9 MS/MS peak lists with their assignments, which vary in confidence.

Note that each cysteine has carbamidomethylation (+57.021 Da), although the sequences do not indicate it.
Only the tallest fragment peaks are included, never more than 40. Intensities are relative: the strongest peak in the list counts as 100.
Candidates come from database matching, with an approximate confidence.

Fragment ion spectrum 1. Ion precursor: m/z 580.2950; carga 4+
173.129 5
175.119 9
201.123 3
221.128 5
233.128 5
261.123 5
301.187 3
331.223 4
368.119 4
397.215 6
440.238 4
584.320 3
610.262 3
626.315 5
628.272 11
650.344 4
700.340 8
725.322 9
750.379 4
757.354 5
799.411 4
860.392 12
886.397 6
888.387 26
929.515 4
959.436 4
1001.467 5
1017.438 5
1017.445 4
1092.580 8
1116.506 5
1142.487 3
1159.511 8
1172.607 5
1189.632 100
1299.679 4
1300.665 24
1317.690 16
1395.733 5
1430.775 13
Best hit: FLHDDPYIQPYVQEIERR (confidence 99%)
Mods: none
Explained intensity: 76%
Source protein: 1,4-alpha-glucan branching enzyme (NEMVEDRAFT_v1g165393, A7S1S6)
Residues: 10-27
Neutral mass: 2317.151 Da
Labelled peaks:
- y1, 175.119
- y2, 331.223
- y7, 929.515
- y8, 1092.580
- y9, 1189.632
- y9(3+), 397.215
- y10, 1317.690
- y11, 1430.775
- b5, 628.272
- b6, 725.322
- b7, 888.387
- b8, 1001.467
- y9-17, 1172.607
- y10-18, 1299.679
- y10-17, 1300.665
- y10-18(2+), 650.344
- b5-18, 610.262
- a7, 860.392
- internal-PY-28, 233.128
- internal-PY, 261.123
- internal-HDD, 368.119

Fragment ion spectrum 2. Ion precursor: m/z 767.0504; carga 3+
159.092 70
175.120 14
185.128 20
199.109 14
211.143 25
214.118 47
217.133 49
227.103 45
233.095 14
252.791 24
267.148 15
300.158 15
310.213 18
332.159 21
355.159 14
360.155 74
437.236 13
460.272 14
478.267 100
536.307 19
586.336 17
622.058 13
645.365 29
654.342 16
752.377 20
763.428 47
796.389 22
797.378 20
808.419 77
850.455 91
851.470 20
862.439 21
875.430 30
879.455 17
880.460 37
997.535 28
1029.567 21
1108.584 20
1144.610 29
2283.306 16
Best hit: EMPEPLVPFDFFSGFVEAIK (confidence 90%)
Mods: none
Explained intensity: 34%
Source protein: Uncharacterized protein (NEMVEDRAFT_v1g80747, A7RG60)
Residues: 284-303
Neutral mass: 2298.129 Da
Labelled peaks:
- y4, 460.272
- y7, 763.428
- y8, 850.455
- y9, 997.535
- y10, 1144.610
- y13(2+), 752.377
- b7, 796.389
- b8-18, 875.430
- a2, 233.095
- internal-PLV, 310.213
- internal-PFD, 360.155
- internal-PEPL, 437.236
- internal-PEPLV, 536.307

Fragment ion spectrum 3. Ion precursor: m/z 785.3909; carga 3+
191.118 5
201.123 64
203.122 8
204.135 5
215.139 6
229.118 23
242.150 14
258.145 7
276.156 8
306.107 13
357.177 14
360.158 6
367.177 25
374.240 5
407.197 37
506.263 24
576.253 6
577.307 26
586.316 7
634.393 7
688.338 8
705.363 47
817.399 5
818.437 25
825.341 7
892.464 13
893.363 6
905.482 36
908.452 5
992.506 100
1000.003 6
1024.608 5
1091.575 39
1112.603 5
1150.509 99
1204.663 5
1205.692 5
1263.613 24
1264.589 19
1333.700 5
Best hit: DLQEEFMKEIVSSLQAVMEK (confidence 99%)
Mods: none
Explained intensity: 80%
Source protein: Kinesin motor domain-containing protein (NEMVEDRAFT_v1g238203, A7RH21)
Residues: 735-754
Neutral mass: 2353.151 Da
Labelled peaks:
- y2, 276.156
- y3, 407.197
- y4, 506.263
- y5, 577.307
- y6, 705.363
- y7, 818.437
- y8, 905.482
- y9, 992.506
- y10, 1091.575
- y11, 1204.663
- y12, 1333.700
- b2, 229.118
- b3, 357.177
- b7, 893.363
- b9, 1150.509
- b10, 1263.613
- y2-18, 258.145
- y6-17, 688.338
- a2, 201.123
- internal-LQ, 242.150
- internal-VME, 360.158

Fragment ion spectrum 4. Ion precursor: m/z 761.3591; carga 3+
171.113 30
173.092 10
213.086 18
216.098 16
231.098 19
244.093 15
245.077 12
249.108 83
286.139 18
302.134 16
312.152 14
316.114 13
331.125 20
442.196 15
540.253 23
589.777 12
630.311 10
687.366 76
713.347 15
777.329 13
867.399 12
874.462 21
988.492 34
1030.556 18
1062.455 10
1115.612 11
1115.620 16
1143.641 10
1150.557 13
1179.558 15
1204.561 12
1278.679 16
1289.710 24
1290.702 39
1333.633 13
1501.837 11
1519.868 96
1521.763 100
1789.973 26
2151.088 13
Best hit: VADSGSLTVDKPFSVSQDEATE (confidence 60%)
Neutral mass: 2281.055 Da
Labelled peaks:
- y2, 249.108
- b2, 171.113
- b3, 286.139
- b7, 630.311
- y2-18, 231.098
- y3-18, 302.134
- b8-18, 713.347

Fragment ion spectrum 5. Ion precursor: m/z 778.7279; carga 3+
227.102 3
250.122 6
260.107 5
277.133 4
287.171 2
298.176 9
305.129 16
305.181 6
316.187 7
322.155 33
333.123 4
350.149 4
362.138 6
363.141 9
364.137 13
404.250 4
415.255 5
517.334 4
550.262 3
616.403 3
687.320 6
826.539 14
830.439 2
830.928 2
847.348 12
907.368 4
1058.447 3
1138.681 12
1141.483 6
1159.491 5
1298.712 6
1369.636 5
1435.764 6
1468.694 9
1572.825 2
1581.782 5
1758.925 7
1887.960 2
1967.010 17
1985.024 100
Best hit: WYPEVSHHCPNTPIVLVGTK (confidence 99%)
Mods: only the fixed ones
Explained intensity: 64%
Source protein: Ras-related C3 botulinum toxin substrate 1 (NEMVEDRAFT_v1g244319, A7SCK6)
Residues: 97-116
Neutral mass: 2333.162 Da
Labelled peaks:
- y3, 305.181
- y4, 404.250
- y5, 517.334
- y6, 616.403
- y8, 826.539
- y11, 1138.681
- y12, 1298.712
- y13, 1435.764
- y14, 1572.825
- y15(2+), 830.439
- y16, 1758.925
- y17, 1887.960
- y18, 1985.024
- b2, 350.149
- y3-18, 287.171
- y18-18, 1967.010
- a2, 322.155
- internal-PE, 227.102
- internal-PEVSH, 550.262
- internal-PEVSHH, 687.320

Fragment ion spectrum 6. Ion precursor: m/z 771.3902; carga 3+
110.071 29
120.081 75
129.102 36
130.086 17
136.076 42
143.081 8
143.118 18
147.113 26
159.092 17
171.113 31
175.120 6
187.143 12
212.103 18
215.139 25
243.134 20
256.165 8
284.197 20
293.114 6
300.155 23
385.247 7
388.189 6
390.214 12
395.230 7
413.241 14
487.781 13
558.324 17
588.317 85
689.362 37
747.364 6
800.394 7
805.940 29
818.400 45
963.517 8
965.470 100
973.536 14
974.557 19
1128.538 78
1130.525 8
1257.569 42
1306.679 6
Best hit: none found
Neutral mass: 2311.149 Da

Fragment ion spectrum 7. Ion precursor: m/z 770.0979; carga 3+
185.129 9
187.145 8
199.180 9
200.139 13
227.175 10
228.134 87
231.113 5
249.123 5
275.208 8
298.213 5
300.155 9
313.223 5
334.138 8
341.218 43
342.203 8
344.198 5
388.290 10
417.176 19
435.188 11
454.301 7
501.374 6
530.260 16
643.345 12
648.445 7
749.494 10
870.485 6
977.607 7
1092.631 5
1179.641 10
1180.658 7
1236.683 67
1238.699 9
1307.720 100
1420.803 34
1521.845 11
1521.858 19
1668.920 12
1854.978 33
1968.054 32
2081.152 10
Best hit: no confident match
Neutral mass: 2307.272 Da

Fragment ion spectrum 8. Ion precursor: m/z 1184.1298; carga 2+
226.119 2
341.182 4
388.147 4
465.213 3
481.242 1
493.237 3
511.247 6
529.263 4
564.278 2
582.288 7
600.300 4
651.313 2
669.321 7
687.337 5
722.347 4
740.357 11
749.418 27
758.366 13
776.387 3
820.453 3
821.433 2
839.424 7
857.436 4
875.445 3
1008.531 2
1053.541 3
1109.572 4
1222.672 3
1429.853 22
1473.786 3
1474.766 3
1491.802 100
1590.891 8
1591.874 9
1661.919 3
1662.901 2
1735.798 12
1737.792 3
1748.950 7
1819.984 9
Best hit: no reliable match
Neutral mass: 2366.245 Da

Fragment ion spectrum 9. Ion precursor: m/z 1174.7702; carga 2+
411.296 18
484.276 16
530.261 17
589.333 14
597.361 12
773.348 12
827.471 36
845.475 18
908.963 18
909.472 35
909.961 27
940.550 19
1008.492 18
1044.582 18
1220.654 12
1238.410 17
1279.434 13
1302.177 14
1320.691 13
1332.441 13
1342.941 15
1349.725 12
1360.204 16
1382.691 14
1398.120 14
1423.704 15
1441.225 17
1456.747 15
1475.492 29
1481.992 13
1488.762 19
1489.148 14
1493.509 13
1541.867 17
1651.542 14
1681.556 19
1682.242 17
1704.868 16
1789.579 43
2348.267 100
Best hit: unassigned
Neutral mass: 2347.526 Da

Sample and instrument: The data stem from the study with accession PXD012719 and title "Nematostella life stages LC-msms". Sampled organism(s): Nematostella vectensis. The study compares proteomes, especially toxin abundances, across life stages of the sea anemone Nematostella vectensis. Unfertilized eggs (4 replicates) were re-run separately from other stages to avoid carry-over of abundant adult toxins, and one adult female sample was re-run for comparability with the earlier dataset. Digestion enzyme: trypsin. These spectra were measured on Q Exactive. These are deconvoluted peaks, so an ion of higher charge, the precursor included, can appear at its 1+ m/z.